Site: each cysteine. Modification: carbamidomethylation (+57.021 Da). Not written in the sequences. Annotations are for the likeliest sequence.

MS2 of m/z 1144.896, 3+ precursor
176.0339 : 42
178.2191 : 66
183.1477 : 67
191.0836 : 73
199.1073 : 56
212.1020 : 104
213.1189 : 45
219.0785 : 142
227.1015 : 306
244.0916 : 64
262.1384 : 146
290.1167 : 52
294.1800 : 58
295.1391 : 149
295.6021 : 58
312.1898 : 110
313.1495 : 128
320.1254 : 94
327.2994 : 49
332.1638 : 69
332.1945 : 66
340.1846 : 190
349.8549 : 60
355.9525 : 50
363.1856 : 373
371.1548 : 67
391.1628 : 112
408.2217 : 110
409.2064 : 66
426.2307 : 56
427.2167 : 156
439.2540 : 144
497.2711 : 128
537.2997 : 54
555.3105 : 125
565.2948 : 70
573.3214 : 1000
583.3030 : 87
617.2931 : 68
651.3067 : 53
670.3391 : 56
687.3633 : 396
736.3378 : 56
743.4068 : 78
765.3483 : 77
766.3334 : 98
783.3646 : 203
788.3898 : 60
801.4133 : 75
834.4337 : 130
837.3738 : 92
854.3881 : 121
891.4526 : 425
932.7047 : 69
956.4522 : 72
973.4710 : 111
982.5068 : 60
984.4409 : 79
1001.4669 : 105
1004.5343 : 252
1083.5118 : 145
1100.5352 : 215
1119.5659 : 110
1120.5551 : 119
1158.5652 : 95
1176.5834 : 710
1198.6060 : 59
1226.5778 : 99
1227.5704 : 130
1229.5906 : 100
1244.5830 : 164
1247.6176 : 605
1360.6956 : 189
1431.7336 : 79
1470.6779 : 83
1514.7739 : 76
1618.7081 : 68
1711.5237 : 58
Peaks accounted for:
191.0836 → int(AM[Oxidation]-CO)
199.1073 → int(PE-CO)
212.1020 → int(NP)
219.0785 → int(AM[Oxidation])
227.1015 → int(PE)
244.0916 → b3
262.1384 → y2
290.1167 → int(AM[Oxidation]A)
294.1800 → int(PLT-H2O)
295.1391 → int(PNT-H2O)
312.1898 → int(PLT)
313.1495 → int(PNT)
320.1254 → int(TAM[Oxidation])
332.1638 → int(M[Oxidation]AI)
332.1945 → int(LAF)
340.1846 → int(PEL)
363.1856 → y3
371.1548 → int(GSPE)
391.1628 → int(TAM[Oxidation]A)
409.2064 → y7-NH3++
426.2307 → int(PNTL)
427.2167 → int(SPEL)
439.2540 → int(PELV)
497.2711 → int(PNTLA)
555.3105 → y5-H2O
573.3214 → y5
670.3391 → y6-NH3
687.3633 → y6
765.3483 → b8-H2O
766.3334 → b8-NH3
783.3646 → b8
834.4337 → y7
837.3738 → b9-NH3
854.3881 → b9
891.4526 → y8
973.4710 → a10
984.4409 → b10-NH3
1001.4669 → b10
1004.5343 → y9
1083.5118 → b11-NH3
1100.5352 → b11
1119.5659 → y10
1158.5652 → y11-H2O
1176.5834 → y11
1226.5778 → b13-H2O
1227.5704 → b13-NH3
1244.5830 → b13
1247.6176 → y12
1360.6956 → y13
1431.7336 → y14
1470.6779 → b15
1514.7739 → y15-CH4SO
Best candidate: ADGNPNTLAFVGSPELVTAM[Oxidation]AIAGDLGFNPLTDK, confident
Bond coverage: 19 of 33
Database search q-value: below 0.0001
From protein: Aconitate hydratase A (Fjoh_1952, A5FII8)
Location: 465-498

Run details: Sample: Flavobacterium johnsoniae UW101. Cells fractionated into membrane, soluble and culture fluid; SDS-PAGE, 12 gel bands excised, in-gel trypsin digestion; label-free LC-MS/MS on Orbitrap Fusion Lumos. Sample details: strain: UW101; material: soluble fraction; extract: SDS-PAGE gel bands, trypsin digest. Protease for the digest: trypsin. Data acquired on Orbitrap Fusion Lumos.